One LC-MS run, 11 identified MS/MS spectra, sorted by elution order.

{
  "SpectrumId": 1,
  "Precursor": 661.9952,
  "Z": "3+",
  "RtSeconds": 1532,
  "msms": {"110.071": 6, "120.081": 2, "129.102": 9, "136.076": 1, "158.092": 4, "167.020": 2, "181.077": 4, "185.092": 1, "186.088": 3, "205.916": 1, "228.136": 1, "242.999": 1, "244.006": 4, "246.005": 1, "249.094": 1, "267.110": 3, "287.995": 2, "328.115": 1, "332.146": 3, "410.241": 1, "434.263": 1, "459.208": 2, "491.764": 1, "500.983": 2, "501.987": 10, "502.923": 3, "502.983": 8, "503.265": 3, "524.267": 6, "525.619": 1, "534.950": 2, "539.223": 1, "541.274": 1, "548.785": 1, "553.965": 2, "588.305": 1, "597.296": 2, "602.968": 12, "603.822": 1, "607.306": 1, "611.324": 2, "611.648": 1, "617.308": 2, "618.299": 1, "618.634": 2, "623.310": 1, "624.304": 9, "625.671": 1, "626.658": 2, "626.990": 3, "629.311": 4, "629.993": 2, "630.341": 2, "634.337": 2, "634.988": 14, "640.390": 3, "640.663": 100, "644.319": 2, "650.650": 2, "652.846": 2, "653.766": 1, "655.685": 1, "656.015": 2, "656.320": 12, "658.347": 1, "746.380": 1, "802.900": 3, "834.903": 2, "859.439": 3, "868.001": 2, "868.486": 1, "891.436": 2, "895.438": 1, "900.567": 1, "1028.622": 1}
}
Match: NALDNRAARNHVNRM[+15.9949]CL
Chance of being right: 0.85
Competing matches: none
Peaks accounted for: 110.07: immonium H, 158.09: a2, 186.09: b2, 491.76: b9++, 548.79: b10++, 617.31: b11++, 640.66: p-CH4SO+++, 656.32: p-NH3+++, 658.35: b12-NH3++, 834.90: y14-NH3++, 891.44: y15-NH3++

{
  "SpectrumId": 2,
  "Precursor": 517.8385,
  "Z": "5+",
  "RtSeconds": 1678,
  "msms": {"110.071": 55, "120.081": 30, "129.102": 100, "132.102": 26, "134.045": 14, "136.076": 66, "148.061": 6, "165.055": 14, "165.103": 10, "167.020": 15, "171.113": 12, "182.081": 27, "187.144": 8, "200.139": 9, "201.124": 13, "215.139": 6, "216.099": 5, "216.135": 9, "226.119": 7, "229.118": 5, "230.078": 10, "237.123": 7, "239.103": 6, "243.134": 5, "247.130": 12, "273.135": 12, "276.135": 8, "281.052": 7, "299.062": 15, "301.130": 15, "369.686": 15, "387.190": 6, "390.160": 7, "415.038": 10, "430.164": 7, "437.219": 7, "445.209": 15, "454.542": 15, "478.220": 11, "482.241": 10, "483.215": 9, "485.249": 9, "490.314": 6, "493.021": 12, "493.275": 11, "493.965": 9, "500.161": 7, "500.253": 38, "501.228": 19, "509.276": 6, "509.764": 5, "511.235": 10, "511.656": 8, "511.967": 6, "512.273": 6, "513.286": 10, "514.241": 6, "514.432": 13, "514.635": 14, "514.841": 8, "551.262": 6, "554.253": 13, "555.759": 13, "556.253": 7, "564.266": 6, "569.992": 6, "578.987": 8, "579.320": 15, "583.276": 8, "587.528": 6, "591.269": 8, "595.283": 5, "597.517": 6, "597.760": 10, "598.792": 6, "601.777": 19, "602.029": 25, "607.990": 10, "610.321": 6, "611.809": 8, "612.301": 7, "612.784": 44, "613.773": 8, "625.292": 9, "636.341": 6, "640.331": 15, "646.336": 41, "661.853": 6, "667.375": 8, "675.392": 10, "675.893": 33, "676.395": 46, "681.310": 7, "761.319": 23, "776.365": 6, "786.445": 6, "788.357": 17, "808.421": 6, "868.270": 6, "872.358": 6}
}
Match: RRYFDGSGGNNHAVEHYRETGY
Chance of being right: 0.99
Competing matches: none
Peaks accounted for: 110.07: immonium H, 120.08: immonium F, 136.08: immonium Y, 182.08: y1, 239.10: y2, 369.69: b5++, 454.54: b12+++, 478.22: b13+++, 514.24: p-H2O^5, 514.43: p-NH3^5, 514.64: p-NH3^5 isotope, 554.25: b15+++, 555.76: b10++, 612.78: b11++, 625.29: y5, 681.31: b12++, 788.36: y6

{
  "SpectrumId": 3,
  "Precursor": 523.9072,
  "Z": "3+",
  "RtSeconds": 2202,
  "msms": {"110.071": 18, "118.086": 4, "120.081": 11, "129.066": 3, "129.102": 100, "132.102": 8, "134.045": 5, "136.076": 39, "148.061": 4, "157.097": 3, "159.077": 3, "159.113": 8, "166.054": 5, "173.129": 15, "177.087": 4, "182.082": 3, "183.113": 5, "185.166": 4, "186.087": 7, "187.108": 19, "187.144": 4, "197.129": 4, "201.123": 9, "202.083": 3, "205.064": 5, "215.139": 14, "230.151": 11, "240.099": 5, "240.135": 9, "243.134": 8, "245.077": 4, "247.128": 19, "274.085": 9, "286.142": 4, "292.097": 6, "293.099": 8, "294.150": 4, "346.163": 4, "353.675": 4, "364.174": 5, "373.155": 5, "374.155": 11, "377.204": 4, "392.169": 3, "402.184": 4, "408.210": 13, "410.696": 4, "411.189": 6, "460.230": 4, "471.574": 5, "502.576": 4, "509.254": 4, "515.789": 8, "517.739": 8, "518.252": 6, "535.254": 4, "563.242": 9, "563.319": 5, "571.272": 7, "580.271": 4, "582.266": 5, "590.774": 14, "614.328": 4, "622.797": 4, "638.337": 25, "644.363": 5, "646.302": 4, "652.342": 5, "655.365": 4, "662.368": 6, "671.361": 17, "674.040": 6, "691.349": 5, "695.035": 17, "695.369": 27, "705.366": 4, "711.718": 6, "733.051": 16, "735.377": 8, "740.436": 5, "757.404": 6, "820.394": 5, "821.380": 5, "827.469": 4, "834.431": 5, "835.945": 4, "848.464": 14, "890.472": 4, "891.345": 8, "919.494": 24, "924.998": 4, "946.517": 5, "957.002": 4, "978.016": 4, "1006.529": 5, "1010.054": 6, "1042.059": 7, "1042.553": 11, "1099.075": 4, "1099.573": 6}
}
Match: GRMSMKEVDEQM[+15.9949]L
Chance of being right: 0.90
Competing matches: none
Peaks accounted for: 132.10: y1, 215.14: y2-CH4SO, 402.18: b7-NH3++, 410.70: b7++, 460.23: b8++, 502.58: p-CH4SO+++, 517.74: b9++, 535.25: a5, 563.24: b5, 582.27: b10++, 646.30: b11++, 691.35: b6, 820.39: b7

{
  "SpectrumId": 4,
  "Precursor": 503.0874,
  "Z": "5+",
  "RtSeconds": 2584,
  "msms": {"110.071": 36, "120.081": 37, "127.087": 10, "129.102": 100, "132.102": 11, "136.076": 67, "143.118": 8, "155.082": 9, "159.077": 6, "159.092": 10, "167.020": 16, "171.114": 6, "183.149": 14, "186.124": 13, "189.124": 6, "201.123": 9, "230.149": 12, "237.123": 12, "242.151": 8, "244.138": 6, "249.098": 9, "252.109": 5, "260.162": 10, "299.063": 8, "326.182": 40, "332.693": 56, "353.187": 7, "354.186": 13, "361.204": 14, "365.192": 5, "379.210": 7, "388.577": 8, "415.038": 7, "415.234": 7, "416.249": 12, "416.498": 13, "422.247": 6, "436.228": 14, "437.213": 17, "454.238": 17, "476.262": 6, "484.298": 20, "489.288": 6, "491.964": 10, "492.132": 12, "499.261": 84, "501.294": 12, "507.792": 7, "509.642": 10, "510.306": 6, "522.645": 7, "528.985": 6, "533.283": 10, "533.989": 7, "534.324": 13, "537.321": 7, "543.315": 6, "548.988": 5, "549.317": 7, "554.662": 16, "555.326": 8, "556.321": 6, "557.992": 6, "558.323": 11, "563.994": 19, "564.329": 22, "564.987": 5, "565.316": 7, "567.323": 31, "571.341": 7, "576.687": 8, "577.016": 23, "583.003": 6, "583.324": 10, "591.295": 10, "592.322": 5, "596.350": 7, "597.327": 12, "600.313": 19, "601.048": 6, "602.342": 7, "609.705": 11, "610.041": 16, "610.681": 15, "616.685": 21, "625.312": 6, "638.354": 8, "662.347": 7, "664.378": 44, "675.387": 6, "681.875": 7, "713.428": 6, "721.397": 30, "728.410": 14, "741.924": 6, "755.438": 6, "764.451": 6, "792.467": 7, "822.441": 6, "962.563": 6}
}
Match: RQVDTKTGKLKIGTYTGPLQHGI
Chance of being right: 0.99
Competing matches: none
Peaks accounted for: 110.07: immonium H, 127.09: GP-CO internal, 132.10: y1, 136.08: immonium Y, 155.08: GP internal, 159.08: TG internal, 171.11: y2-H2O, 186.12: GK internal, 189.12: y2, 230.15: TK internal, 242.15: LQ internal, 326.18: y3, 332.69: y6++, 361.20: y7++, 379.21: LQH internal, 415.23: b7++, 436.23: y4-H2O, 437.21: y4-NH3, 454.24: y4, 476.26: PLQH internal, 499.26: b4, 507.79: b9++, 509.64: b14+++, 533.28: PLQHG internal, 555.33: b10-H2O++, 563.99: b15+++, 564.33: b10++, 567.32: y5, 600.31: b5, 616.69: b17+++, 664.38: y6, 713.43: b13++, 721.40: y7, 728.41: b6, 755.44: b14-NH3++, 822.44: y8

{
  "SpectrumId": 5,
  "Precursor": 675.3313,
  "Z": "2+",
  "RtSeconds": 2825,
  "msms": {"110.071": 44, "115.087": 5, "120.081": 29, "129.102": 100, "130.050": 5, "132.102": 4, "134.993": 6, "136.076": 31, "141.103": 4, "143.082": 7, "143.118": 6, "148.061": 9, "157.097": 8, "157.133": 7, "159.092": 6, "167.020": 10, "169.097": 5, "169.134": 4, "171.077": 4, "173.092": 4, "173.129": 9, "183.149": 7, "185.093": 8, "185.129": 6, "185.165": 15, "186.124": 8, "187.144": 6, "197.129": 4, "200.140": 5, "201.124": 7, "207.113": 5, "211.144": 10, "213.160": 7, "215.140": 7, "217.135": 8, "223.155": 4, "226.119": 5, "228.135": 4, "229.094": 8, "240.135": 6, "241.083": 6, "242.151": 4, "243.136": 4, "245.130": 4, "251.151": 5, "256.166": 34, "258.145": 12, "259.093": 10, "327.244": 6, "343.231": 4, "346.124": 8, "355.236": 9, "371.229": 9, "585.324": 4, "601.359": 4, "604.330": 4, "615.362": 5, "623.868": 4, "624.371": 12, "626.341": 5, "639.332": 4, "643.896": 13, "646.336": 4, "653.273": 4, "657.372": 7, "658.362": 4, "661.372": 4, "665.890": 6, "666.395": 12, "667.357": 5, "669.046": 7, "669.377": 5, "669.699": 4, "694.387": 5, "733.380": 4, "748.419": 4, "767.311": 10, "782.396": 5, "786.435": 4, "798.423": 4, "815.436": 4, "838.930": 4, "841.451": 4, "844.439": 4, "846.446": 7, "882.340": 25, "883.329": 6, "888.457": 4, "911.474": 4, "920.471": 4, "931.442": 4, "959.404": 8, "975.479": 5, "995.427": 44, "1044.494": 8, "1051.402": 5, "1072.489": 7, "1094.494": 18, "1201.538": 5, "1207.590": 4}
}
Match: AALVIDNGSGMCKA
Chance of being right: 0.99
Competing matches: none
Peaks accounted for: 115.09: a2, 143.08: b2, 200.14: y2-H2O, 201.12: y2-NH3, 256.17: b3, 355.24: b4, 653.27: y7, 767.31: y8, 841.45: b9, 882.34: y9, 995.43: y10, 1094.49: y11, 1207.59: y12

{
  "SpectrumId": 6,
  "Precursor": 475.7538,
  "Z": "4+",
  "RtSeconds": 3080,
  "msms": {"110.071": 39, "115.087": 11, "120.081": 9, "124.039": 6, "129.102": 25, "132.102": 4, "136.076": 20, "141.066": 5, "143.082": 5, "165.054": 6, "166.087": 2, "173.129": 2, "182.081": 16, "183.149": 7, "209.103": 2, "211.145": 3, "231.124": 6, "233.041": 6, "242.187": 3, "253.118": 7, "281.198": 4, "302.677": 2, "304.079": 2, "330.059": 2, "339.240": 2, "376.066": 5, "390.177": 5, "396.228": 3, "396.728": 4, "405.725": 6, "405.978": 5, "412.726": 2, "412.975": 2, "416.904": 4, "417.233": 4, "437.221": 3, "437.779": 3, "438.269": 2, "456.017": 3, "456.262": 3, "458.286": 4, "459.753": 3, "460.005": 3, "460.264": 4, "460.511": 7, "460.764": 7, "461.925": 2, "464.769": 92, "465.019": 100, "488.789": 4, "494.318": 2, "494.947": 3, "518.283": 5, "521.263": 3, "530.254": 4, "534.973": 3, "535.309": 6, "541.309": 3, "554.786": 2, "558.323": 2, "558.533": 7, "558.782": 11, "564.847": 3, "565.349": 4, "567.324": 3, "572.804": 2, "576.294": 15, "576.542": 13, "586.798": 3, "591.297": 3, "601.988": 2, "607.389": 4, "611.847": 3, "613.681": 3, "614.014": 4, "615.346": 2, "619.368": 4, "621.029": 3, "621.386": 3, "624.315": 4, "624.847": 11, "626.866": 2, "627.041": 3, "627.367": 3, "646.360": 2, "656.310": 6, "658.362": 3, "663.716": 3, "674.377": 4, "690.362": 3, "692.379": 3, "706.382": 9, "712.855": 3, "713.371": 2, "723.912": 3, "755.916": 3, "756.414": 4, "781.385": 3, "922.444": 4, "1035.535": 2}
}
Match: PLKHLADRVAM[+15.9949]YVHAY
Chance of being right: 0.99
Competing matches: none
Peaks accounted for: 110.07: immonium H, 136.08: immonium Y, 182.08: y1, 183.15: a2, 211.15: b2, 253.12: y2, 339.24: b3, 390.18: y3, 416.90: b11+++, 458.29: b4-H2O, 459.75: p-CH4SO++++, 460.01: p-CH4SO++++ isotope, 521.26: y13+++, 624.32: y11-CH4SO++, 624.85: b11++, 656.31: y11++, 706.38: b12++, 712.86: y12++, 755.92: b13++, 756.41: b13++ isotope, 781.39: y13++

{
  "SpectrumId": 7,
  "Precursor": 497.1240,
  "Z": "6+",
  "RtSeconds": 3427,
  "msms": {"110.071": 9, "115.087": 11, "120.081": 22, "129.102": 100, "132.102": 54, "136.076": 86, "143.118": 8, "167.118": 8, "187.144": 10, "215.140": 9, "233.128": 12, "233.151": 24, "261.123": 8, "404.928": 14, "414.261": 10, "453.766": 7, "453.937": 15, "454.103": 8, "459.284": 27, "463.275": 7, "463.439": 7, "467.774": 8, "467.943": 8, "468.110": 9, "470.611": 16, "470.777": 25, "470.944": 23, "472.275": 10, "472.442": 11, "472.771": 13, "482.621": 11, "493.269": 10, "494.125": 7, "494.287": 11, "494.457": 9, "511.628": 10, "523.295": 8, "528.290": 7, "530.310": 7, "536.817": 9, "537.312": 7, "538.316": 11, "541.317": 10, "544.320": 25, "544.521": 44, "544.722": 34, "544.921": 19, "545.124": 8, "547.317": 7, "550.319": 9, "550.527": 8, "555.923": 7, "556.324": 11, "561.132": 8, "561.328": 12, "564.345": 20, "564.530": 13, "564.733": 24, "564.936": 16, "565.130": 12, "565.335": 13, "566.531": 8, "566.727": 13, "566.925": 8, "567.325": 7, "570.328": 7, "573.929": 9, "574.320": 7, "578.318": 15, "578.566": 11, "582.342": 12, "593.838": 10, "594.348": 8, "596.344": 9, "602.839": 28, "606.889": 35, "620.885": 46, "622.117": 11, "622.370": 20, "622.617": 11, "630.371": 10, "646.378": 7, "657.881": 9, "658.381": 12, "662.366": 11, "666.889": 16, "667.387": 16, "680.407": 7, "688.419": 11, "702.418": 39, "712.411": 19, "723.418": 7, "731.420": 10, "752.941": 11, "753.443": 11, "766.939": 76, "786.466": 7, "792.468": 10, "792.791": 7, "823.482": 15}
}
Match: AQRLKFRLNLYELKEGRQIKPYTL
Chance of being right: 0.90
Competing matches: none
Peaks accounted for: 120.08: immonium F, 132.10: y1, 136.08: immonium Y, 215.14: y2-H2O, 233.15: y2, 414.26: b10+++, 482.62: y12+++, 493.27: y4, 494.13: p-H2O^6, 494.29: p-NH3^6, 494.46: p-NH3^6 isotope, 511.63: b12+++, 538.32: y9++, 564.35: b9++, 593.84: y10-H2O++, 602.84: y10++, 620.89: b10++, 657.88: y11-H2O++, 658.38: y11-NH3++, 666.89: y11++, 667.39: y11++ isotope, 702.42: b11++, 766.94: b12++, 786.47: b19+++, 823.48: b13++

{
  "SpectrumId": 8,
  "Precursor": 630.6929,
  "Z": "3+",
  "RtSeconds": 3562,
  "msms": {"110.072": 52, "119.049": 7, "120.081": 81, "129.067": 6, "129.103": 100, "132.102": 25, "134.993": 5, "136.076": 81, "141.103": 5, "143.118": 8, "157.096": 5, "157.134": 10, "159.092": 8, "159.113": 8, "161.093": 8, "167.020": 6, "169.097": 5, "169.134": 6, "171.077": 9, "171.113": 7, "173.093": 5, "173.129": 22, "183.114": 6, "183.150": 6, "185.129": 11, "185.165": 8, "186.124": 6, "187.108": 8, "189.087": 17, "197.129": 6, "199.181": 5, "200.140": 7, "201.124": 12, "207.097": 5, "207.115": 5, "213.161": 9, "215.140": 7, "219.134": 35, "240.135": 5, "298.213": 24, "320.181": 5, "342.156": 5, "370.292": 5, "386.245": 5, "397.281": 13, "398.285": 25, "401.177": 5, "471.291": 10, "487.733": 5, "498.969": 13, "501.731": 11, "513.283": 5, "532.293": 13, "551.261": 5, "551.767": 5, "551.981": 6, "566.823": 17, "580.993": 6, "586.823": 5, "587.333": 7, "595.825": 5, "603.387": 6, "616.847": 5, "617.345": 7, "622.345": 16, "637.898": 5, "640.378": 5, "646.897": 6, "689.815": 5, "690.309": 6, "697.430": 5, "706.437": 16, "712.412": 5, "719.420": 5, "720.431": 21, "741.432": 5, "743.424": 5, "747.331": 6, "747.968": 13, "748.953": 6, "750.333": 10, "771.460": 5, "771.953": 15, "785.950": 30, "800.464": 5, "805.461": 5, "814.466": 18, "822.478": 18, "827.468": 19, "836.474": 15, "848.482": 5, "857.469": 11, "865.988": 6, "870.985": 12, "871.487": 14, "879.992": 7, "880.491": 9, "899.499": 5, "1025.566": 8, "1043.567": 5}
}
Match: ARELGLIRKPASFMTSI
Chance of being right: 0.90
Competing matches: none
Peaks accounted for: 120.08: immonium F, 132.10: y1, 201.12: y2-H2O, 219.13: y2, 320.18: y3, 397.28: LGLI internal, 616.85: y11-H2O++, 617.35: y11-NH3++, 637.90: b12-H2O++, 640.38: b6, 646.90: b12++, 720.43: b13++, 785.95: b14++, 827.47: b15-H2O++, 836.47: b15++, 870.99: b16-H2O++, 871.49: b16-NH3++, 879.99: b16++, 880.49: b16++ isotope

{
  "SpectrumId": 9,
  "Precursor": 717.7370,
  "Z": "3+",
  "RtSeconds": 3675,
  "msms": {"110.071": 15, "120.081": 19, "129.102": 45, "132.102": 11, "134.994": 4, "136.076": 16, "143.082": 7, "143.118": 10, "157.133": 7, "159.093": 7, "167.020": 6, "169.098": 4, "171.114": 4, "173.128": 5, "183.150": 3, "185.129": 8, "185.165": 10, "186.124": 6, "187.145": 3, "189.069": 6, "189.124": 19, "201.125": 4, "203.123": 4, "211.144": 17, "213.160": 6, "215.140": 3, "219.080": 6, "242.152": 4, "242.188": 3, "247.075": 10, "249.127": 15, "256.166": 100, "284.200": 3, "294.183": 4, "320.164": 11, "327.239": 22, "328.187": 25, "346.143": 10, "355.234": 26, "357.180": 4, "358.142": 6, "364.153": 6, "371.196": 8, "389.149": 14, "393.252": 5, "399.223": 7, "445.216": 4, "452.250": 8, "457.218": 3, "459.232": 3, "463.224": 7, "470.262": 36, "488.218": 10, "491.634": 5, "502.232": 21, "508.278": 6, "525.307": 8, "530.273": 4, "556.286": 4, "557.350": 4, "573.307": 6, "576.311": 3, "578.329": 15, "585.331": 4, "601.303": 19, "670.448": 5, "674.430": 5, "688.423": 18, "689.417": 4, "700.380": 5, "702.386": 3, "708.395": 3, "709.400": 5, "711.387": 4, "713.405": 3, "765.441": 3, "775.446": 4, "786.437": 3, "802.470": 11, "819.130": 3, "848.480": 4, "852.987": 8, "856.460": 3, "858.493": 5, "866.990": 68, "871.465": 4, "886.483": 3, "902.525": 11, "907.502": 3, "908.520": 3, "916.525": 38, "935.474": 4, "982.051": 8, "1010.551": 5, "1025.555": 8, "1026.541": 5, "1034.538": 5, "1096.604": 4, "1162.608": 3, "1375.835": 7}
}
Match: ALLKMLKHGRAGVPMEVMGL
Chance of being right: 0.90
Competing matches: none
Peaks accounted for: 110.07: immonium H, 132.10: y1, 157.13: a2, 171.11: y2-H2O, 185.13: b2, 189.12: y2, 320.16: y3, 358.14: PME internal, 557.35: b5, 688.42: b13++, 802.47: b15++, 866.99: b16++, 916.53: b17++, 982.05: b18++, 1010.55: b19++, 1375.84: b13

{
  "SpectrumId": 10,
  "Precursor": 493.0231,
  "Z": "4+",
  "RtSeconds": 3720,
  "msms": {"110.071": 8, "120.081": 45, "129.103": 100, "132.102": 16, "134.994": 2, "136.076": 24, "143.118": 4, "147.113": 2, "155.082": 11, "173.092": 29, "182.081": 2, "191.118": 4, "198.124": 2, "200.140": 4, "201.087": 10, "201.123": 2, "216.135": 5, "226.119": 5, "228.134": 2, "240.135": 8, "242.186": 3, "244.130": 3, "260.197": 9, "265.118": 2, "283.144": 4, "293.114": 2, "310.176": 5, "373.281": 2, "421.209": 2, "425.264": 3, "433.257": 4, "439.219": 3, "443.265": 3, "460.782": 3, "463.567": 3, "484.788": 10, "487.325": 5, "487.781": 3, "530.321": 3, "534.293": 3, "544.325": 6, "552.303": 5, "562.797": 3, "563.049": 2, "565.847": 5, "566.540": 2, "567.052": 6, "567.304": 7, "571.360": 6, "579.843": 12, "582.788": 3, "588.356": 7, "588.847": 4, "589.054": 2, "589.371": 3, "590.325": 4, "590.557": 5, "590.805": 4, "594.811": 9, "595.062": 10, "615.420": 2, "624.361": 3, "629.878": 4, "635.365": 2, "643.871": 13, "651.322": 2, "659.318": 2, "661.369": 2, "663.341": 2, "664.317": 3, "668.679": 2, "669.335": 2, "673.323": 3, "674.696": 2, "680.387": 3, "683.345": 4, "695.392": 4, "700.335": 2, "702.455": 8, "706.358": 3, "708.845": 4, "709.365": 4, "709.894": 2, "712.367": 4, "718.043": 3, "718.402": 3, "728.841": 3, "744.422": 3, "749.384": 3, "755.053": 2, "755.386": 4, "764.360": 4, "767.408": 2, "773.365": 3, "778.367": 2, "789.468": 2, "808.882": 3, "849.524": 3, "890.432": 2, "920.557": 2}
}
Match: RYILTNRGIAQMLEKY
Chance of being right: 0.99
Competing matches: none
Peaks accounted for: 136.08: immonium Y, 182.08: y1, 310.18: y2, 421.21: y3-H2O, 433.26: b3, 439.22: y3, 487.78: b8++, 534.29: y4-H2O, 544.33: b9++, 552.30: y4, 579.84: b10++, 643.87: b11++, 683.35: y5, 712.37: y12++
Looks chimeric with: AEDKENYKKFYEAFSKNLKL (5+, m/z 493.86): 132.10: y1, 201.09: b2, 260.20: y2, 373.28: y3, 487.33: y4, 615.42: y5, 702.46: y6, 849.52: y7, 920.56: y8

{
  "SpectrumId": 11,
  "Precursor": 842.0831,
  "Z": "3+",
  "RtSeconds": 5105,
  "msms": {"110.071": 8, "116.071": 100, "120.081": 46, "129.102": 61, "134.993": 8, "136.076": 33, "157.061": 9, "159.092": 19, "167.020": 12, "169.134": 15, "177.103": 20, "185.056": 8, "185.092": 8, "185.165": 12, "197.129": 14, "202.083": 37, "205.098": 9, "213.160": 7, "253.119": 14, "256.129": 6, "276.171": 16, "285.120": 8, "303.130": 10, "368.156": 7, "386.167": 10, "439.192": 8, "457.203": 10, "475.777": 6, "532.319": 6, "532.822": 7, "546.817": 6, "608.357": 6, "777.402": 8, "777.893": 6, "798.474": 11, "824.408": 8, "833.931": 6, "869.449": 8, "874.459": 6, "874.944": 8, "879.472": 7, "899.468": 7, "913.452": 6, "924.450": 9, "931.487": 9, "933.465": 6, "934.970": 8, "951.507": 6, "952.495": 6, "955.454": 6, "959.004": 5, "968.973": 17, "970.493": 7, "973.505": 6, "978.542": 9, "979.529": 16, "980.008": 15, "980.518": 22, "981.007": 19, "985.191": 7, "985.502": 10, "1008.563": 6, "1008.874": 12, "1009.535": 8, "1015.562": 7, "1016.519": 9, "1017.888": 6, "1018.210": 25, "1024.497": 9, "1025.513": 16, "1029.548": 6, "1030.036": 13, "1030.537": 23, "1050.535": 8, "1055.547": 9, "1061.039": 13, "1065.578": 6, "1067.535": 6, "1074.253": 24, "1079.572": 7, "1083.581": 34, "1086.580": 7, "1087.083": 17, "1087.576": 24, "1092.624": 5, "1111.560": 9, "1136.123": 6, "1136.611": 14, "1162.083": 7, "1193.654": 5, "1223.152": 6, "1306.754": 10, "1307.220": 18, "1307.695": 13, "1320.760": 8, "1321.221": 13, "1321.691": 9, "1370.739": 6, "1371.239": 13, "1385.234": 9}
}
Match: SNTTAIAEAWARLDHKFDLMYA
Chance of being right: 0.90
Competing matches: none
Peaks accounted for: 110.07: immonium H, 120.08: immonium F, 136.08: immonium Y, 159.09: immonium W, 185.06: b2-NH3, 202.08: b2, 253.12: y2, 285.12: b3-H2O, 303.13: b3, 386.17: b4-H2O, 457.20: b5-H2O, 824.41: y13-H2O++, 874.94: b16-NH3++, 924.45: y15-H2O++, 933.47: y15++, 968.97: y16++, 1016.52: y17-H2O++, 1024.50: y8, 1025.51: y17++, 1061.04: y18++, 1111.56: y19++, 1162.08: y20++

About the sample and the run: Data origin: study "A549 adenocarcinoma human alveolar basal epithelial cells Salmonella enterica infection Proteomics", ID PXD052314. Species listed for the study: Escherichia coli and Homo sapiens. Experimental condition: strain: A549; material: cells. These peptides were analyzed without prior protease digestion. Tandem mass spectra were obtained on Orbitrap Exploris 480 by means of HCD fragmentation.